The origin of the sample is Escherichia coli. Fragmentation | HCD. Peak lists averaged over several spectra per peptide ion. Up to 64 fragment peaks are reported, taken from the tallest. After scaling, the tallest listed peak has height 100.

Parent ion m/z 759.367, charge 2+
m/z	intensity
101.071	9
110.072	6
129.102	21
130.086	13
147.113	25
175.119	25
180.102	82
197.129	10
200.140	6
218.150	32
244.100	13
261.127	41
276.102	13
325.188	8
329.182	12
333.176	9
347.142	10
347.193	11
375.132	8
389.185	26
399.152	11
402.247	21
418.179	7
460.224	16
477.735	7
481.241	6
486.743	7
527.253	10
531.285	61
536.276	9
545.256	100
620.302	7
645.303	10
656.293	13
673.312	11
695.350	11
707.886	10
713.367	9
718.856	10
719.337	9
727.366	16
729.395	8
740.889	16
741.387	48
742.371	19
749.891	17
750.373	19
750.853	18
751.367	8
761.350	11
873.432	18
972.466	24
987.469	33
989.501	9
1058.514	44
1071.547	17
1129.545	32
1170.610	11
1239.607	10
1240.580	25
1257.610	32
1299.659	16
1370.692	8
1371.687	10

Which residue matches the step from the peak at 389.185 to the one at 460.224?
The distance between the peaks is 71.039, which fits the residue mass of alanine (A), 71.037.

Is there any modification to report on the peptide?
Yes, oxidation on M2.

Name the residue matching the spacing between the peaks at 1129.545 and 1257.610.
It works out to 128.065, which fits glutamine (Q) (residue mass 128.059).

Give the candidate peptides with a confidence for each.
IM[Oxidation]QAANISQPDADK
Match confidence: high, 98%

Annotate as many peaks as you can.
imm. Q = 101.071 | y1-H2O = 129.102 | y1-NH3 = 130.086 | y1 = 147.113 | b2-CH4SO = 197.129 | b2 = 261.127 | internal M[Oxidation]Q = 276.102 | b3-CH4SO = 325.188 | internal ISQ = 329.182 | y3 = 333.176 | internal M[Oxidation]QA = 347.142 | b3 = 389.185 | internal PDAD = 399.152 | internal M[Oxidation]QAA = 418.179 | b4 = 460.224 | y5-H2O = 527.253 | y5 = 545.256 | y12-H2O++ = 620.302 | b6 = 645.303 | y6-NH3 = 656.293 | y6 = 673.312 | precursor-CH4SO++ = 727.366 | precursor-NH3++ = 750.853 | precursor-NH3++ 13C = 751.367 | y8 = 873.432 | y9 = 987.469 | y10 = 1058.514 | y11 = 1129.545 | y12-NH3 = 1240.580 | y12 = 1257.610

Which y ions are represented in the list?
y1, y3, y5, y6, y8, y9, y10, y11 and y12.

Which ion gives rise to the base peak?
Assignment for m/z 545.256: y5, i.e. the last 5 residues (PDADK), charge 1+.